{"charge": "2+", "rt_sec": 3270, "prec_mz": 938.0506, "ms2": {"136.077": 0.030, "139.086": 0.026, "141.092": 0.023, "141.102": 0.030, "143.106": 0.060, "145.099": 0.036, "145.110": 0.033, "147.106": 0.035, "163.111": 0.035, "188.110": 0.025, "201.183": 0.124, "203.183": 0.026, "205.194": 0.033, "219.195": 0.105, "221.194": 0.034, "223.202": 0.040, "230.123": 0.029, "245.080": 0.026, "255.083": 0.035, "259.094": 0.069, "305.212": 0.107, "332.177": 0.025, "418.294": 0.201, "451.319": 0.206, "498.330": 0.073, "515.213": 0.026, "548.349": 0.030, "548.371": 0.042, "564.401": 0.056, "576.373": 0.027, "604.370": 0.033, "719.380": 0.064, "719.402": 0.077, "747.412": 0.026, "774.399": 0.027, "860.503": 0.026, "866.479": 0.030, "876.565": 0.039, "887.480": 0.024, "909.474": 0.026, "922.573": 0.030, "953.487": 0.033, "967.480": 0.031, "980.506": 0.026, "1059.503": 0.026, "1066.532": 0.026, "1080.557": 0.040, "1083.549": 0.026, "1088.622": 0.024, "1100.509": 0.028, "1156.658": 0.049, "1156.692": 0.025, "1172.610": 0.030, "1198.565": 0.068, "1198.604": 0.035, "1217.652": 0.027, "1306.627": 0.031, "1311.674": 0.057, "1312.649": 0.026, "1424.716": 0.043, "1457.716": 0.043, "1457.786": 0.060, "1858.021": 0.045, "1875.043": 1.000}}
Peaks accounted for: 305.212 is whole tag, 418.294 is b1, 451.319 is y1, 564.401 is y2, 576.373 is a2, 604.370 is b2, 719.402 is b3, 866.479 is b4, 922.573 is y5, 953.487 is b5, 1066.532 is b6-H2O, 1156.658 is y7, 1198.604 is b7, 1311.674 is b8, 1457.786 is y9
Possible identities:
#1 [+304.2054]-LWDFSMNLIK[+304.2054] | 90%
#2 [+304.2054]-IWDFSMNLIK[+304.2054] | 10%
The sequence fits with Ile and with Leu.
Molecular formula: C74[13C]14H139N19[15N]2O21S | Intensity explained: 27% | Cleavages seen: 8 of 9 | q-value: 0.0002 | Precursor neutral mass: 1874.087 Da | Order not fixed by the main ion series: M6-N7

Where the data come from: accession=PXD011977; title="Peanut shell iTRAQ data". Sample from Arachis hypogaea. Sample conditions: run type: fraction series; material: shell; extract: high-pH reversed-phase peptide fraction; itraq channels: mixed treatment conditions. Proteolysis: trypsin. Instrument = TripleTOF 5600.